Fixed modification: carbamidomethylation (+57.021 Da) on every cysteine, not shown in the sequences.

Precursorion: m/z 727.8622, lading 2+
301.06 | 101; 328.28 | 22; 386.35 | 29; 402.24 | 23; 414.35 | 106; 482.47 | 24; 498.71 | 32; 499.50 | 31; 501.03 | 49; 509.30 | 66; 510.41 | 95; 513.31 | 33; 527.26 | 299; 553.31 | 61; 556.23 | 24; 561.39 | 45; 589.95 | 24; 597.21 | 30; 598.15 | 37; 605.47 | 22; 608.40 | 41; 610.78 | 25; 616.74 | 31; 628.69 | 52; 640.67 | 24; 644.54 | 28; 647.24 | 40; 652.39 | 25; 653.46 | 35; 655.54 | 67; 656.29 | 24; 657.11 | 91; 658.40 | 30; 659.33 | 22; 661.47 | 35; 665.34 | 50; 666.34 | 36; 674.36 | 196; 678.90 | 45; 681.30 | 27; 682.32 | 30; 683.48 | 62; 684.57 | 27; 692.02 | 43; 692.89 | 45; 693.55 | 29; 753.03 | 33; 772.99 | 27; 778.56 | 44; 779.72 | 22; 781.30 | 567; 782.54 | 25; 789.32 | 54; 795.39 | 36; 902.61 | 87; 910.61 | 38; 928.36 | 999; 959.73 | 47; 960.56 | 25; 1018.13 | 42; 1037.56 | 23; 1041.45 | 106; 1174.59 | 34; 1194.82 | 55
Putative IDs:
  SNVLIFDLGGGTFD	0.99
Protein: Probable heat shock protein ssa2 (ssa2, O59855)
Protein positions: 191-204
Species: Schizosaccharomyces pombe
Peptide ends: one end was not made by the enzyme
Order not fixed by the main ion series: S1-V3, G9-T12, F13-D14
Identified fragments: 553.31 y6+; 781.30 y8+; 928.36 y9+; 1041.45 y10+; 301.06 b3+; 414.35 b4+; 527.26 b5+; 674.36 b6+; 789.32 b7+; 902.61 b8+; 1174.59 b12+; 509.30 b5-H2O+; 510.41 b5-NH3+; 656.29 b6-H2O+; 657.11 b6-NH3+

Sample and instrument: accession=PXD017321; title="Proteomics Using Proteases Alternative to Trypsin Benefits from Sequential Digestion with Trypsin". organism=Schizosaccharomyces pombe OY26. Experimental condition: strain: oy26; material: whole cell lysate; extract: in-gel digest with GluC. Enzyme used for proteolysis: Glu-C. Instrument used: LTQ Orbitrap Elite. Fragmentation used: CID. The fragment scans are low resolution (about ±0.5 m/z).